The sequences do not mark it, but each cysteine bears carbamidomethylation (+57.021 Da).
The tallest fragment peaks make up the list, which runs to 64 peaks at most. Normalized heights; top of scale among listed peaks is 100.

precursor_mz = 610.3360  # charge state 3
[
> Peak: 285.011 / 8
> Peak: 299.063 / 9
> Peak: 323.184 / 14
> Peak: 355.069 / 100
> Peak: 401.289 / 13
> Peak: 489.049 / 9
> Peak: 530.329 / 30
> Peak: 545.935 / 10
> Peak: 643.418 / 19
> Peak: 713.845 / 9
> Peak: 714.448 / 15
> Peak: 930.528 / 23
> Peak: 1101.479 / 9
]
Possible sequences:
1) LVLSDEELSEALELLR (confidence 90%)
Precursor mass error: +1.8 ppm; Matched intensity: 38%; Backbone bonds with an ion: 5 of 15; Neutral mass: 1827.986 Da; Order not shown by the fragments: L1-L8, S9-E10, L14-R16
Peak annotations: [(530.33, "y4"), (930.53, "y8"), (643.42, "y5"), (714.45, "y6"), (401.29, "y3")]

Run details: The material is from Myxococcus xanthus. Recorded for this sample: material: cells; treatment: biotin 100 µM and cephalexin 35 µg/ml; time: 4 h; medium: 1% CTT liquid medium; extract: streptavidin enrichment of biotinylated proteins, on-bead tryptic digest. Enzyme: trypsin. The instrument was Orbitrap Exploris 480, and the fragmentation method was HCD.